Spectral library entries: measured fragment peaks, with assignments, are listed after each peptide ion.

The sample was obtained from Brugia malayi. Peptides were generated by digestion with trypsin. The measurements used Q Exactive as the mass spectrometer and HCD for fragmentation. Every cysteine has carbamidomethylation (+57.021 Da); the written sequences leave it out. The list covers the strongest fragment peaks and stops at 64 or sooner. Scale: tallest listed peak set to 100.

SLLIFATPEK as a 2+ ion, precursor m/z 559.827
102.055[3.31] <E immonium>
120.081[18.12] <F immonium>
125.107[4.71]
127.086[2.09]
128.107[4.20]
129.102[9.53] <y1-H2O>
130.086[7.51] <y1-NH3>
147.112[14.23] <y1>
153.102[3.73]
157.097[3.69]
171.112[2.48] <internal TP-CO>
173.092[2.73] <internal AT>
173.128[100.00] <a2>
175.118[5.16]
181.097[8.95] <internal TP-H2O>
185.092[2.85]
187.143[5.70]
191.117[4.71] <internal FA-CO>
199.107[16.02] <internal TP>
199.180[20.40] <internal LL-CO>
201.123[53.27] <b2>
209.092[2.19] <internal PE-H2O>
212.139[2.34]
215.138[2.15]
219.112[5.81] <internal FA>
227.102[16.74] <internal PE>
227.175[9.84] <internal LL>
233.164[6.85] <internal IF-CO>
240.133[4.18]
245.113[2.74]
255.144[3.27]
258.144[10.49] <y2-H2O>
261.159[6.18] <internal IF>
269.185[4.16]
272.171[2.67]
276.154[8.06] <y2>
302.149[2.39] <internal FAT-H2O>
309.154[9.30]
310.139[2.42]
314.206[24.72] <b3>
320.159[2.93] <internal FAT>
332.195[2.61] <internal IFA>
337.186[2.73]
352.197[3.70]
355.196[4.06] <y3-H2O>
366.176[17.94]
369.223[7.12]
373.207[48.05] <y3>
427.290[2.16] <b4>
437.249[7.68]
456.255[14.87]
465.244[10.63]
474.254[10.07] <y4>
527.281[4.03] <y5-H2O>
545.291[7.34] <y5>
555.323[2.71]
564.312[4.81]
669.365[4.53]
674.349[2.84] <y6-H2O>
692.359[36.84] <y6>
730.386[2.69]
798.407[2.30]
805.443[21.61] <y7>
918.527[15.37] <y8>
P(correct): 99%